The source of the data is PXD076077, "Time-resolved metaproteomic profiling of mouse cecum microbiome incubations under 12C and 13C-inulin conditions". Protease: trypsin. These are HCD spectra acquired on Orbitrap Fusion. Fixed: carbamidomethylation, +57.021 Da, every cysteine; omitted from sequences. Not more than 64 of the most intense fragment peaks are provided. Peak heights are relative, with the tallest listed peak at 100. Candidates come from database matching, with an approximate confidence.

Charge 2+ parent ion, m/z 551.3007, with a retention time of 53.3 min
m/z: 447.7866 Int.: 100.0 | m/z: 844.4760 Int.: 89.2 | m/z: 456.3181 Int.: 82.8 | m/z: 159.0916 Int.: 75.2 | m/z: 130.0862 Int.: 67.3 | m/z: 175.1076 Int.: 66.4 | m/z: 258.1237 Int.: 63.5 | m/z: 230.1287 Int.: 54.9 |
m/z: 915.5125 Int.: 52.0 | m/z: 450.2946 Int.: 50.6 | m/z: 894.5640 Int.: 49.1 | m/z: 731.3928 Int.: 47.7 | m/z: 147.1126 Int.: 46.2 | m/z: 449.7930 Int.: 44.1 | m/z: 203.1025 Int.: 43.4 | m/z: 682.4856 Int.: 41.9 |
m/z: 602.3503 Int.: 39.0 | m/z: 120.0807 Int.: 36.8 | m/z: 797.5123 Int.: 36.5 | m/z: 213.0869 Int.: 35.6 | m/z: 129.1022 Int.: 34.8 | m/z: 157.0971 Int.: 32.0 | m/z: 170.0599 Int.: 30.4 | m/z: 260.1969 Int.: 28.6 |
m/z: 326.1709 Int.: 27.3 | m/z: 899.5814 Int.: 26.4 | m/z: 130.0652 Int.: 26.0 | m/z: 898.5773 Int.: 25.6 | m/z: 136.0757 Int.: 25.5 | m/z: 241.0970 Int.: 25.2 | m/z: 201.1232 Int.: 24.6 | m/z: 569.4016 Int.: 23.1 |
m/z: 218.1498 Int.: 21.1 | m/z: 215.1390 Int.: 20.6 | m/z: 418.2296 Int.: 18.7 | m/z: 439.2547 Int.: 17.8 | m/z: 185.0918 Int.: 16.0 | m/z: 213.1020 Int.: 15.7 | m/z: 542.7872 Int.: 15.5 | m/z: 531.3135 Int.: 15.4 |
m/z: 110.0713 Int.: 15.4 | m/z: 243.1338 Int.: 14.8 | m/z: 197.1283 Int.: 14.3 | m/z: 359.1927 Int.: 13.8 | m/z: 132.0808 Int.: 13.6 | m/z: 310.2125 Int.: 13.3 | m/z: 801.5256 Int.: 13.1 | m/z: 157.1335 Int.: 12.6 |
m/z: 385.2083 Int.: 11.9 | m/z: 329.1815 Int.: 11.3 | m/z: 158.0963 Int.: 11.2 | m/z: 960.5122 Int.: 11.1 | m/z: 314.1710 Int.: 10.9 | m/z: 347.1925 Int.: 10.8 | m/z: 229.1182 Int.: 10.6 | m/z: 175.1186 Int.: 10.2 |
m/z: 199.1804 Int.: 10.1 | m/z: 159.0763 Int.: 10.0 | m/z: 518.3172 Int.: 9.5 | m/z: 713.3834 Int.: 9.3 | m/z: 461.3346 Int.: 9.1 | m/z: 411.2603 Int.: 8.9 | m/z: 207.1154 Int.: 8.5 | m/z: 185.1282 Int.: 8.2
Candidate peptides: {"WALEALAEAK": "99%"}
Matched intensity: 39%
Bond coverage: 9 of 9
Neutral mass: 1100.587 Da
Residues the ladder does not order: none
What each peak is:
- y1, 147.1126
- y2, 218.1498
- y3, 347.1925
- y4, 418.2296
- y5, 531.3135
- y6, 602.3503
- y7, 731.3928
- y8, 844.4760
- y9, 915.5125
- b2, 258.1237
- y1-H2O, 129.1022
- y1-NH3, 130.0862
- y2-NH3, 201.1232
- y3-H2O, 329.1815
- y7-H2O, 713.3834
- a2, 230.1287
- precursor-NH3(2+), 542.7872
- int(ALE), 314.1710
- int(ALEA), 385.2083
- Imm-W, 159.0916